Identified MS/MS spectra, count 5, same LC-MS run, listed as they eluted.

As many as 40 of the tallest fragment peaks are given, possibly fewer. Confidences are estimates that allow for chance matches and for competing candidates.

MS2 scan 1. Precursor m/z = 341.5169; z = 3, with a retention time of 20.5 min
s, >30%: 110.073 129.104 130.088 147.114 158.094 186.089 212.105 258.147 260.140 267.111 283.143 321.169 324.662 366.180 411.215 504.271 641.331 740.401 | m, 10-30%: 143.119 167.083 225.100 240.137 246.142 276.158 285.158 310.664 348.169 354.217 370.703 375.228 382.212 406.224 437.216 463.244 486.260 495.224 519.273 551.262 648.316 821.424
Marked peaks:
- 110.073: imm. H
- 129.104: y1-H2O
- 130.088: y1-NH3
- 147.114: y1
- 158.094: int(NA-CO)
- 186.089: int(NA)
- 212.105: b2
- 258.147: y2-H2O
- 260.140: b5++
- 267.111: int(HE)
- 276.158: y2
- 283.143: b3
- 285.158: int(NAV)
- 321.169: y5++
- 324.662: b6++
- 348.169: int(VHE-H2O)
- 354.217: a4
- 366.180: int(VHE)
- 370.703: y6++
- 375.228: y3
- 382.212: b4
- 406.224: y7++
- 437.216: int(AVHE)
- 463.244: y8++
- 486.260: y4-H2O
- 495.224: int(HEVE)
- 504.271: y4
- 519.273: b5
- 641.331: y5
- 648.316: b6
- 740.401: y6
Best candidate: PNAVHEVEK
Est. probability: 99%
Modified residues: none
From protein: ATP-dependent (S)-NAD(P)H-hydrate dehydratase (NAXD, Q8IW45)
Residues the ladder does not order: none

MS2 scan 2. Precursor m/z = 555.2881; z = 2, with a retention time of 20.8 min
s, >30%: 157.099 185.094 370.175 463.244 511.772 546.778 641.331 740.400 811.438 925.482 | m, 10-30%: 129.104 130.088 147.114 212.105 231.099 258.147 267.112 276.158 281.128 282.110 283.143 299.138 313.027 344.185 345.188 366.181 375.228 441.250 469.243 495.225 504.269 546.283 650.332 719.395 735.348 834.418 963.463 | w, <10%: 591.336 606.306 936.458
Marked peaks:
- 129.104: y1-H2O
- 130.088: y1-NH3
- 147.114: y1
- 157.099: a2
- 185.094: b2
- 212.105: int(PN)
- 258.147: y2-H2O
- 267.112: int(HE)
- 276.158: y2
- 281.128: b3-H2O
- 282.110: b3-NH3
- 283.143: int(PNA)
- 299.138: b3
- 366.181: int(VHE)
- 370.175: b4
- 375.228: y3
- 441.250: a5
- 463.244: y8++
- 469.243: b5
- 495.225: int(HEVE)
- 504.269: y4
- 511.772: y9++
- 546.283: precursor-H2O++
- 546.778: precursor-NH3++
- 606.306: b6
- 641.331: y5
- 735.348: b7
- 740.400: y6
- 811.438: y7
- 834.418: b8
- 925.482: y8
- 963.463: b9
Best candidate: SPNAVHEVEK
Est. probability: 99%
Modified residues: none
From protein: ATP-dependent (S)-NAD(P)H-hydrate dehydratase (NAXD, Q8IW45)
Residues the ladder does not order: none

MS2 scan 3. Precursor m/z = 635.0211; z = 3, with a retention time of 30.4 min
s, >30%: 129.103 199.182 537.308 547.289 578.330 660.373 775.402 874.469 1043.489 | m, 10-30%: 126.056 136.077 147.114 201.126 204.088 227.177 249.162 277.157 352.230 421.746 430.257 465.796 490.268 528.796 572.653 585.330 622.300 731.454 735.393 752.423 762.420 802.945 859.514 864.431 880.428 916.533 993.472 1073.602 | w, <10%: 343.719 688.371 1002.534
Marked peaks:
- 129.103: y1-H2O
- 136.077: imm. Y
- 147.114: y1
- 249.162: int(YI-CO)
- 277.157: int(YI)
- 490.268: y5
- 547.289: y6
- 578.330: y16+++
- 660.373: y7
- 688.371: y13++
- 752.423: y14++
- 775.402: y8
- 802.945: y15++
- 874.469: y9
- 1002.534: y10
Best candidate: [Acetyl]-KKTKPYIQVDIGGGQTK
Est. probability: 90%
Modified residues: acetylation on the N-terminus
From protein: Endoplasmic reticulum chaperone BiP (HSPA5, P11021)
Residues the ladder does not order: P5-I7, G13-T16

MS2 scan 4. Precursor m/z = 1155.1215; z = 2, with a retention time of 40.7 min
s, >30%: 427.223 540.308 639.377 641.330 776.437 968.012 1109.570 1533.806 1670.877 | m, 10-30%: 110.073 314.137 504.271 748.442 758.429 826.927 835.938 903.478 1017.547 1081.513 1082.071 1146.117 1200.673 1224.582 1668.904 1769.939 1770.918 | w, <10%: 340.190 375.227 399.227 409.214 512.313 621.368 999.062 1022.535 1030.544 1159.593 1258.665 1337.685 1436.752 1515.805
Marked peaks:
- 110.073: imm. H
- 314.137: b3
- 340.190: int(PEL)
- 375.227: y3
- 399.227: a4
- 409.214: b4-H2O
- 427.223: b4
- 504.271: y4
- 512.313: a5
- 540.308: b5
- 621.368: b6-H2O
- 639.377: b6
- 641.330: y5
- 748.442: a7
- 758.429: b7-H2O
- 776.437: b7
- 826.927: y15-H2O++
- 835.938: y15++
- 968.012: b18++
- 1017.547: b19++
- 1022.535: y9
- 1082.071: b20++
- 1109.570: y10
- 1146.117: precursor-H2O++
- 1200.673: b11
- 1337.685: y12
- 1436.752: y13
- 1515.805: y14-H2O
- 1533.806: y14
- 1668.904: b16
- 1670.877: y15
- 1769.939: y16
Best candidate: SPELIVHPVLDSPNAVHEVEK
Est. probability: 99%
Modified residues: none
From protein: ATP-dependent (S)-NAD(P)H-hydrate dehydratase (NAXD, Q8IW45)
Residues the ladder does not order: S1-E3, L10-D11, P13-V16

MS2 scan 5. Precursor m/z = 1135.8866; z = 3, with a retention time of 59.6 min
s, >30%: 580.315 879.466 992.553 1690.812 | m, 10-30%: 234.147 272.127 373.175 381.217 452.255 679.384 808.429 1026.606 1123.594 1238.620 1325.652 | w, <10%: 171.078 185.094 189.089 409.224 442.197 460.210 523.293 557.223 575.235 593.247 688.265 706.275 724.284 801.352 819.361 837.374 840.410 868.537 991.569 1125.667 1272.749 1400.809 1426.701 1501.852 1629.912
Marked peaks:
- 171.078: int(ST-H2O)
- 189.089: int(ST)
- 234.147: y2
- 381.217: y3
- 452.255: y4
- 460.210: b7-H2O++
- 523.293: y5
- 580.315: y6
- 679.384: y7
- 808.429: y8
- 879.466: y9
- 992.553: y10
- 1123.594: y11
- 1238.620: y12
- 1325.652: y13
- 1426.701: y14
- 1690.812: b13
Best candidate: [Acetyl]-RQC[Carbamidomethyl]NHQAFQKHGRSTTTSDMIAEVGAAFSK
Est. probability: 90%
Modified residues: acetylation on the N-terminus and carbamidomethylation on C3
From protein: ATP-dependent (S)-NAD(P)H-hydrate dehydratase (NAXD, Q8IW45)
Residues the ladder does not order: R1-R13, S14-T16, S29-K30

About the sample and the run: Material from Homo sapiens was analysed. Fragmentation | HCD.